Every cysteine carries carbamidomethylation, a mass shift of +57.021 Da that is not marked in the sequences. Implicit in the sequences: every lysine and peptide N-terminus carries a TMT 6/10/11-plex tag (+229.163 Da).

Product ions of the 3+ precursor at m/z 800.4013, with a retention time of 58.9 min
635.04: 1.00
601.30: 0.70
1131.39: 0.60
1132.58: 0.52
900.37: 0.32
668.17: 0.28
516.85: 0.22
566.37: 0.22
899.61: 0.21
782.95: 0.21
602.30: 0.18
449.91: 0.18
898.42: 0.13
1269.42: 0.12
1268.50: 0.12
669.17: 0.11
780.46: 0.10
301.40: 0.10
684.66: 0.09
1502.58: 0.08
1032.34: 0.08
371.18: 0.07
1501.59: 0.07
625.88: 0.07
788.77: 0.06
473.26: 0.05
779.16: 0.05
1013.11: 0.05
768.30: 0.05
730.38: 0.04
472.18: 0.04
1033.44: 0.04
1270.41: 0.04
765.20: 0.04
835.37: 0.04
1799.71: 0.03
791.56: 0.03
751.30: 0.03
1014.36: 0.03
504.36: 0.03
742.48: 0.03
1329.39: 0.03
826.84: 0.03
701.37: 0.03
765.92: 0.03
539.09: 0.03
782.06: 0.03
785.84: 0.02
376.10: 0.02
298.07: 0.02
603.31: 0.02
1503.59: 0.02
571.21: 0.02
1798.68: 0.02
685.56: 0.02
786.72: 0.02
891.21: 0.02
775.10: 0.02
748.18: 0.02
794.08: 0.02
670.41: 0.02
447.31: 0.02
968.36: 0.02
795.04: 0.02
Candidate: QEGACQEVPTGDPAEPGAK 0.99
Formula: C95[13C]8H165N25[15N]2O36S
Calculated monoisotopic mass: 2398.1840 Da
Mass error: -0.8 ppm
Cleavages seen: 9 of 18
Observed mass: 2398.182 Da
Fragment matches:
635.04: 1.00 y11(2+)
601.30: 0.70 y4
1131.39: 0.60 b8
1132.58: 0.52 b8 M+1
900.37: 0.32 b15(2+)
668.17: 0.28 ?
516.85: 0.22 b7(2+)
566.37: 0.22 b8(2+)
899.61: 0.21 ?
782.95: 0.21 ?
602.30: 0.18 y4 M+1
449.91: 0.18 y7(2+)
898.42: 0.13 y7
1269.42: 0.12 y11 M+1
1268.50: 0.12 y11
669.17: 0.11 ?
780.46: 0.10 ?
301.40: 0.10 y4(2+)
684.66: 0.09 y12(2+) or b11-H2O(2+)
1502.58: 0.08 b12 M+1
1032.34: 0.08 b7
371.18: 0.07 ?
1501.59: 0.07 b12
625.88: 0.07 y11-H2O(2+)
788.77: 0.06 ?
473.26: 0.05 ?
779.16: 0.05 ?
1013.11: 0.05 ?
768.30: 0.05 ?
730.38: 0.04 y5
472.18: 0.04 ?
1033.44: 0.04 b7 M+1
1270.41: 0.04 ?
765.20: 0.04 ?
835.37: 0.04 b14(2+)
1799.71: 0.03 ?
791.56: 0.03 ?
751.30: 0.03 b12(2+)
1014.36: 0.03 b7-H2O
504.36: 0.03 y3
742.48: 0.03 b12-H2O(2+)
1329.39: 0.03 b10
826.84: 0.03 ?
701.37: 0.03 ?
765.92: 0.03 ?
539.09: 0.03 ?
782.06: 0.03 ?
785.84: 0.02 ?
376.10: 0.02 y1
298.07: 0.02 ?
603.31: 0.02 ?
1503.59: 0.02 ?
571.21: 0.02 ?
1798.68: 0.02 b15
685.56: 0.02 ?
786.72: 0.02 ?
891.21: 0.02 ?
775.10: 0.02 ?
748.18: 0.02 ?
794.08: 0.02 ?
670.41: 0.02 ?
447.31: 0.02 y2
968.36: 0.02 ?
795.04: 0.02 ?

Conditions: Sampled organism(s): Mus musculus. The enzyme used for digestion was trypsin. MS/MS fragmentation: CID. Fragment m/z values are accurate only to about 0.5.